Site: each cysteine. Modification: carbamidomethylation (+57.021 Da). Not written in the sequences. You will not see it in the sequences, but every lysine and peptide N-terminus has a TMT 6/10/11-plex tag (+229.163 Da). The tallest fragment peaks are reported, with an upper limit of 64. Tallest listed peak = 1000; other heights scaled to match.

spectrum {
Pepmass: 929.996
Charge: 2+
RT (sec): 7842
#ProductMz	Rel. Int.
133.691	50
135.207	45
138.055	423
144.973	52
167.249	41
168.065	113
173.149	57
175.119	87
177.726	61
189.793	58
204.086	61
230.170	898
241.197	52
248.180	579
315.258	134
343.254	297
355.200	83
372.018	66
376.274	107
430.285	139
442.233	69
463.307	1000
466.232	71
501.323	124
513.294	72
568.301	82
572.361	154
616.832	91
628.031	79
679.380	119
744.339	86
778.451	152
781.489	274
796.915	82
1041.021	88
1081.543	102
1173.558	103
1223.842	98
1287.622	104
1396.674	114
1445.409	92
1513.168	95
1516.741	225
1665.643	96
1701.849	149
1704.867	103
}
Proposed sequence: LSAASGYSDVTDSK (confidence 99%)
Monoisotopic mass: 1857.9726 Da
Intensity explained: 51%
Backbone bonds with an ion: 8 of 13
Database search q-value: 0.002
Order not shown by the fragments: S5-D9, T11-D12
Matched peaks:
230.170 → tag ion
315.258 → a1
343.254 → b1
376.274 → y1
430.285 → b2
463.307 → y2
501.323 → b3
572.361 → b4
679.380 → y4
778.451 → y5
1081.543 → b9
1287.622 → y10
1396.674 → b12
1516.741 → y13

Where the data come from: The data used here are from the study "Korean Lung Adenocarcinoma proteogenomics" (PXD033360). organism=Homo sapiens. Conditions of this sample: material: lung tissue; clinical group: never-smoker lung adenocarcinoma without EGFR or ALK alteration; extract: tryptic peptides, high-pH reversed-phase fraction, global proteome; fraction: 16. Proteins were proteolysed with trypsin. For these measurements the instrument was Q Exactive and fragmentation was done by HCD.